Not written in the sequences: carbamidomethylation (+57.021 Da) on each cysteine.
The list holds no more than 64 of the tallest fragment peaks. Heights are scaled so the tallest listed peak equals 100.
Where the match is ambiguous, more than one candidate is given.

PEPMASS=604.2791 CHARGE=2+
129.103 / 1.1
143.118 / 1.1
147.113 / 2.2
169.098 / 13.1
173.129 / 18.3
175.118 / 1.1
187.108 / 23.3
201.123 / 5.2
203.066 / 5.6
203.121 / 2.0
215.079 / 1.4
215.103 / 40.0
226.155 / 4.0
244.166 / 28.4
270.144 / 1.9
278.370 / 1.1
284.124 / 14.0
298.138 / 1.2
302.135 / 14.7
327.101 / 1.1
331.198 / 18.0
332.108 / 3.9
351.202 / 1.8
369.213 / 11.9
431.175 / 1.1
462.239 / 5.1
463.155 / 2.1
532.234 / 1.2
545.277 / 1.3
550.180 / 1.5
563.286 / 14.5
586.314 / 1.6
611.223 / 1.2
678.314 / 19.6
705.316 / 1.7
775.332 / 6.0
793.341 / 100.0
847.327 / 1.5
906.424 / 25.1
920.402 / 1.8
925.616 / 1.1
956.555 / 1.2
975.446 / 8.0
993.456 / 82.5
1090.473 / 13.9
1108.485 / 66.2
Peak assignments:
y1 +K: 147.113
y2 +P: 244.166
y3 +S: 331.198
y4 +M: 462.239
y5 +T: 563.286
y6 +D: 678.314
y7 +D: 793.341
y8 +I: 906.424
y9 +S: 993.456
y10 +D: 1108.485
b2 +VD: 215.103
b3 +S: 302.135
y1-18: 129.103
y2-18: 226.155
y5-18: 545.277
y7-18: 775.332
y9-18: 975.446
y10-18: 1090.473
b3-18: 284.124
a2: 187.108
internal SI-28: 173.129
internal SI: 201.123
internal DS: 203.066
internal DDT: 332.108
internal DSID: 431.175
Best match: VDSIDDTMSPK
Posterior probability: 0.99
Bonds covered: 10 of 10 | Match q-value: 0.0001 | Stretches of unproven order: none

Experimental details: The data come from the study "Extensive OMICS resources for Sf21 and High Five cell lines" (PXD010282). Species in the dataset: Spodoptera frugiperda and Trichoplusia ni. Conditions of this sample: strain: High Five; material: cells; extract: tryptic peptides, high pH reversed-phase prefractionated; method: MaxQuant Andromeda peak list, HCD FTMS. Enzyme used for proteolysis: trypsin. Fragments with a clear isotope pattern were recalculated as singly charged ions.